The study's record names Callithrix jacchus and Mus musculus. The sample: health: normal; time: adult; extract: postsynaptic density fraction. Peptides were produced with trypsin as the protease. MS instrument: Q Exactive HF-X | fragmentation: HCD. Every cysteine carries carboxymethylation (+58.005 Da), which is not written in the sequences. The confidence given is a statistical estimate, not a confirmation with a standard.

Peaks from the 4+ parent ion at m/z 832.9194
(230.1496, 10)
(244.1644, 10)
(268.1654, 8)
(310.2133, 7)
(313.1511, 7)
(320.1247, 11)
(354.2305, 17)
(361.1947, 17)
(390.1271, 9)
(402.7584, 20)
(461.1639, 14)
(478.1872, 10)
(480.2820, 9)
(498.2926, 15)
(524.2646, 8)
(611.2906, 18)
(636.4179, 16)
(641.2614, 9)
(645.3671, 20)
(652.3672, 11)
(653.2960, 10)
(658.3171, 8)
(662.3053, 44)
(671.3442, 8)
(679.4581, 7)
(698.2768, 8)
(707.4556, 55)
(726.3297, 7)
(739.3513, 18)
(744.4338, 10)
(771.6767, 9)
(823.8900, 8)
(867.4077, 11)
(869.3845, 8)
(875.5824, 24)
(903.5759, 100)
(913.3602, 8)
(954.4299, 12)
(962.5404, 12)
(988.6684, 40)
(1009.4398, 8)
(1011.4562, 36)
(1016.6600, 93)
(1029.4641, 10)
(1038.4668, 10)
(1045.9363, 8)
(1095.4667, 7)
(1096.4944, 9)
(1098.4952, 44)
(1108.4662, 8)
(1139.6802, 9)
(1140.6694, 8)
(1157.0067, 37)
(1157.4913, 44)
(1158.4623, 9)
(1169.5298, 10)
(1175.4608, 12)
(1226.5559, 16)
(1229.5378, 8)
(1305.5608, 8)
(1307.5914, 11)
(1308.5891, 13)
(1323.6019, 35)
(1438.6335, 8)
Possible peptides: {"RPGIIVAPVLPGAYQQSHSQGYGYMHQTSVS": "90%"}
Mods: none
Explained intensity: 42%
Cleavages seen: 9 of 30
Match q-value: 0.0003
Cleavage: one end was not made by the enzyme
Fragment assignments:
| m/z | ion |
|---|---|
| 658.3171 | y6 |
| 1009.4398 | y9 |
| 1229.5378 | y11 |
| 1108.4662 | y20(2+) |
| 1157.0067 | y21(2+) |
| 771.6767 | y21(3+) |
| 636.4179 | b6 |
| 707.4556 | b7 |
| 354.2305 | b7(2+) |
| 402.7584 | b8(2+) |
| 903.5759 | b9 |
| 1016.6600 | b10 |
| 679.4581 | a7 |
| 875.5824 | a9 |
| 988.6684 | a10 |
| 268.1654 | internal PGI |
| 310.2133 | internal PVL |